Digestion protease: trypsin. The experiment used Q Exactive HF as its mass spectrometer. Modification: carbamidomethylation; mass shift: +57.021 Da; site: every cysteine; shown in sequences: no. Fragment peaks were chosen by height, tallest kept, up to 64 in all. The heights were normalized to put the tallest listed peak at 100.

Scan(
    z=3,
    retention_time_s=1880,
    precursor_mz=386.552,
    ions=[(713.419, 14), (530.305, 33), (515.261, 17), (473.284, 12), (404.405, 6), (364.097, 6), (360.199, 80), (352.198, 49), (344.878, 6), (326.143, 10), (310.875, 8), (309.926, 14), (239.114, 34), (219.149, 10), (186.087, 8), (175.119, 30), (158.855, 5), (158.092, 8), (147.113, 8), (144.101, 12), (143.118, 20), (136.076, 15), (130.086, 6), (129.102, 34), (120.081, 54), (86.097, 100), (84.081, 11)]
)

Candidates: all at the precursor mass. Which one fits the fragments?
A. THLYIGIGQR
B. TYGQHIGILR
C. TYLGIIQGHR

A. Matched b and y ion counts: 7 for A, 1 for B and 1 for C.

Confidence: secure, 99%
Peak annotations:
86.097: immonium L/I
360.199: y3
352.198: b3
239.114: b2
530.305: y5
175.119: y1
515.261: b4
136.076: immonium Y
473.284: y4
158.092: y1-NH3
186.087: int. GQ